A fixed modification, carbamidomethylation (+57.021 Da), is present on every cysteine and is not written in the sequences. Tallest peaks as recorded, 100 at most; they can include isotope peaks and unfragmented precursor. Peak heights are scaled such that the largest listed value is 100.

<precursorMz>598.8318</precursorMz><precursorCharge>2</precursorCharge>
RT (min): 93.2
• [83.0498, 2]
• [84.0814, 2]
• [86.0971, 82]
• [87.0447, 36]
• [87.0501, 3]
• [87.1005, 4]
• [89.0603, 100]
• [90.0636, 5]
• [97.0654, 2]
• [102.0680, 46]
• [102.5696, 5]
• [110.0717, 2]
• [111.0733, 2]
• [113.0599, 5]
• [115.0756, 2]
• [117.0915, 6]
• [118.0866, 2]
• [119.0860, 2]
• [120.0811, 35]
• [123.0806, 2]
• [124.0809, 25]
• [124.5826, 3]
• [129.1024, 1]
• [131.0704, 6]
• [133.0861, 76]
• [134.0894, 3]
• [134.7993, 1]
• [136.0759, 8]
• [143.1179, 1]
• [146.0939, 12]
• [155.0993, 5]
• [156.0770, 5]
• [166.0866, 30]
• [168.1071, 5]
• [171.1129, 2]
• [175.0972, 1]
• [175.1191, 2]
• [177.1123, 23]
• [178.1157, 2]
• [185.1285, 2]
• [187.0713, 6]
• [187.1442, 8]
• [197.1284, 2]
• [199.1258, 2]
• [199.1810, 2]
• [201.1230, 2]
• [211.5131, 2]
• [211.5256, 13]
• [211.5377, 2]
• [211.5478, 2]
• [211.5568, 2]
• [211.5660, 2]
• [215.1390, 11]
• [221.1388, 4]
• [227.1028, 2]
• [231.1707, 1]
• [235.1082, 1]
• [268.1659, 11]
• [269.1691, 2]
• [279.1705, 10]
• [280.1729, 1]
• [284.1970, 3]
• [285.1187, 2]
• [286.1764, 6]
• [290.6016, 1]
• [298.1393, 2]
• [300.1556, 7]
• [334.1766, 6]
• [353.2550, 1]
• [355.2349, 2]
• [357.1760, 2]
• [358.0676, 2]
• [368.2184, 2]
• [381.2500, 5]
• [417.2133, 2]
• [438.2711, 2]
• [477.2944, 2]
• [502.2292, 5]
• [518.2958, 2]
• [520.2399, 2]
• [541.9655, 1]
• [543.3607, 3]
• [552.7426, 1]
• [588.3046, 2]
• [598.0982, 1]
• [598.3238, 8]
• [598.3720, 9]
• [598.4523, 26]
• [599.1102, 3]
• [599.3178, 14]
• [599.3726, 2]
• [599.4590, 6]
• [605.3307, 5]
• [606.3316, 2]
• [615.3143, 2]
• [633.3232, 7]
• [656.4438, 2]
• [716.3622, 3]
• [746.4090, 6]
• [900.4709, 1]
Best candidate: ADLYGLLATLF, 85%
Formula: C58H89N11O16
Monoisotopic mass: 1195.6489 Da
Precursor error: +0.1 ppm
Organism: Cupriavidus necator
Observed mass: 1195.649 Da
Stretches of unproven order: A1-D2, Y4-G5, A8-T9
Fragment assignments:
m/z 86.0971: imm(L/I)
m/z 120.0811: imm(F)
m/z 166.0866: y1
m/z 268.1659: internal-LAT-H2O
m/z 279.1705: y2
m/z 136.0759: imm(Y)
m/z 300.1556: b3
m/z 633.3232: b6
m/z 334.1766: internal-LYG
m/z 746.4090: b7
m/z 187.0713: b2
m/z 286.1764: internal-LAT
m/z 502.2292: b5-H2O
m/z 605.3307: a6
m/z 87.1005: imm(L/I) iso1
m/z 284.1970: internal-GLL
m/z 615.3143: b6-H2O
m/z 520.2399: b5
m/z 269.1691: internal-LAT-H2O iso1
m/z 606.3316: a6 iso1
m/z 355.2349: internal-GLLA
m/z 280.1729: y2 iso1

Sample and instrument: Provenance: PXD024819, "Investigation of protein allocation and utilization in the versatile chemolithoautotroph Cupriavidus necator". This sample is of Cupriavidus necator H16 origin. Sample conditions: strain: H16 (DSM 428); genome: GCA_000009285.2; material: whole cells; setting: chemostat steady state; medium: minimal medium, ammonium limitation (fructose carbon source); dilution rate: 0.20 per hour. The digesting enzyme was trypsin. MS/MS on Q Exactive HF, fragmentation by HCD.